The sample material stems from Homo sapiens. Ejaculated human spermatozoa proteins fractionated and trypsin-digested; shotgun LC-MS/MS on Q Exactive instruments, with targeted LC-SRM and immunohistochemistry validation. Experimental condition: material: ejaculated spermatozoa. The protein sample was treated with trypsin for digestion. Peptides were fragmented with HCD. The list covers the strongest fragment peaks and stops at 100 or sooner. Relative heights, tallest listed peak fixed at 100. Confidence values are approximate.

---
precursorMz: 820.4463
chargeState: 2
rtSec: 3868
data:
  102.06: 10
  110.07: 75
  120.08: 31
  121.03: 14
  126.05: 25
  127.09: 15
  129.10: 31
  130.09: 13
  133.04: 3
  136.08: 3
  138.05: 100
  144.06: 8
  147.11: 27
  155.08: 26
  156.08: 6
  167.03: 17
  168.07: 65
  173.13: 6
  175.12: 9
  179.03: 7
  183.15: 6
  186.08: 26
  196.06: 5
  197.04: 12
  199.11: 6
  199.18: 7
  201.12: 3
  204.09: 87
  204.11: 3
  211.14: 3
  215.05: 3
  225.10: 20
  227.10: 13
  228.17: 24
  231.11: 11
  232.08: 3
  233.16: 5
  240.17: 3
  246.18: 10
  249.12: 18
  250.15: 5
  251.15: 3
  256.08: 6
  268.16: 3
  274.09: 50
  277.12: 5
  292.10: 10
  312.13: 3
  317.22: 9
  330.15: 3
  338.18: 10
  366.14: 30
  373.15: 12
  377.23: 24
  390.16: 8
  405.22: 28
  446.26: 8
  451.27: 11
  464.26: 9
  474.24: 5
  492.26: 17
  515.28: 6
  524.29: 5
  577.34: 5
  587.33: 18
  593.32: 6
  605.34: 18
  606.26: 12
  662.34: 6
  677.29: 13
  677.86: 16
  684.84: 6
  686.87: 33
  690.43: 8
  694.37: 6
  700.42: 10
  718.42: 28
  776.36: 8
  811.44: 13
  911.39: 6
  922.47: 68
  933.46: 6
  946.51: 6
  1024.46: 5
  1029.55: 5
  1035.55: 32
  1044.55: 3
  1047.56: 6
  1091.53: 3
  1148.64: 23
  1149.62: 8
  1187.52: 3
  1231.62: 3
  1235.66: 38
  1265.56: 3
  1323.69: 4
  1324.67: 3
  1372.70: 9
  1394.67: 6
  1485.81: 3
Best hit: GPIHSILPMTFEAVK 99%
Mods: none
Formula: C76H122N18O20S
Monoisotopic mass: 1638.8803 Da
Precursor mass error: -1.4 ppm
Intensity explained: 58%
Protein: Beta-galactosidase-1-like protein (GLB1L, Q6UWU2)
Location: 394-408
Protein's organism: Homo sapiens
Marked peaks: 102.06 [immonium E]; 110.07 [immonium H]; 120.08 [immonium F]; 127.09 [a2]; 129.10 [y1-H2O]; 130.09 [y1-NH3]; 147.11 [y1]; 155.08 [b2]; 173.13 [int SI-CO]; 183.15 [int PI-CO]; 201.12 [int SI]; 211.14 [int PI]; 225.10 [int HS]; 228.17 [y2-H2O]; 231.11 [int TF-H2O]; 240.17 [a3]; 246.18 [y2]; 249.12 [int TF]; 250.15 [b3-H2O]; 251.15 [int IH]; 268.16 [b3]; 277.12 [int FE]; 312.13 [int PMT-H2O]; 317.22 [y3]; 330.15 [int PMT]; 338.18 [int IHS]; 377.23 [a4]; 405.22 [b4]; 446.26 [y4]; 451.27 [int IHSI]; 464.26 [a5]; 474.24 [b5-H2O]; 492.26 [b5]; 515.28 [b10-H2O^2+]; 524.29 [b10^2+]; 577.34 [a6]; 587.33 [b6-H2O]; 593.32 [y5]; 605.34 [b6]; 606.26 [int PMTFE]; 662.34 [b12^2+]; 677.29 [int PMTFEA]; 677.86 [y12-H2O^2+]; 686.87 [y12^2+]; 690.43 [a7]; 694.37 [y6]; 700.42 [b7-H2O]; 718.42 [b7]; 811.44 [parent-H2O^2+]; 922.47 [y8]; 946.51 [b9]; 1029.55 [b10-H2O]; 1035.55 [y9]; 1047.56 [b10]; 1148.64 [y10]; 1235.66 [y11]; 1323.69 [b12]; 1485.81 [y13]